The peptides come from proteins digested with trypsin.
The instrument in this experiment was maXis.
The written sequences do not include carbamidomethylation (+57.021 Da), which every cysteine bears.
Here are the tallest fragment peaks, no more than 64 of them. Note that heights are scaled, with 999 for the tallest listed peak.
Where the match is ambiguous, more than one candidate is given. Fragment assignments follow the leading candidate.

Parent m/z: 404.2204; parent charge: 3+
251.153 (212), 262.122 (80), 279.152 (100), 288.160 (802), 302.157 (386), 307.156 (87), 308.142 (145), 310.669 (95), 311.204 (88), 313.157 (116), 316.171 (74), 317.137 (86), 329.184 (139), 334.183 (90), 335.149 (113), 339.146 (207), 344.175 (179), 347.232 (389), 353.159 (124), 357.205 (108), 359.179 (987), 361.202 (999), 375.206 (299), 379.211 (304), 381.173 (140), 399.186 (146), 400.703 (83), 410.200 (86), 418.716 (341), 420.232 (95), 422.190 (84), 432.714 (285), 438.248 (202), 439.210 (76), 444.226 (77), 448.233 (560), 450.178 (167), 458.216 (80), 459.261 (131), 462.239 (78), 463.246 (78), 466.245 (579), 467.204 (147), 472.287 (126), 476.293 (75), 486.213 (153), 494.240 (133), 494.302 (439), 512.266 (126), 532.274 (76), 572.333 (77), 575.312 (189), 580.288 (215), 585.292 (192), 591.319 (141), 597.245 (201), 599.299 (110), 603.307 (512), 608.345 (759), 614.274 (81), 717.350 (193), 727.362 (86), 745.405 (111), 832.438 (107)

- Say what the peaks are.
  {"347.232": "y3", "494.302": "y4", "608.345": "y5", "745.405": "y6", "832.438": "y7", "251.153": "b2", "379.211": "b3", "466.245": "b4", "603.307": "b5", "302.157": "b5^2", "717.350": "b6", "359.179": "b6^2", "432.714": "b7^2", "476.293": "y4-18", "591.319": "y5-17", "361.202": "b3-18", "448.233": "b4-18", "585.292": "b5-18", "438.248": "a4", "575.312": "a5", "262.122": "internal-NF", "329.184": "internal-IQS", "335.149": "internal-QSH-18", "339.146": "internal-SHN", "353.159": "internal-QSH", "375.206": "internal-NFL", "462.239": "internal-NFLS", "467.204": "internal-QSHN", "486.213": "internal-SHNF", "512.266": "internal-HNFL"}

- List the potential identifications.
  HIQSHNFLSK [0.99]

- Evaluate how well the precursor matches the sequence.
  Calculated m/z: 404.2158; error: +11.5 ppm.

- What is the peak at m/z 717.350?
  It is b6 at m/z 717.350: the first 6 residues (HIQSHN), charge 1+.

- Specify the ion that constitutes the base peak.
  m/z 361.202 is b3-18: the first 3 residues (HIQ), charge 1+ after loss of water.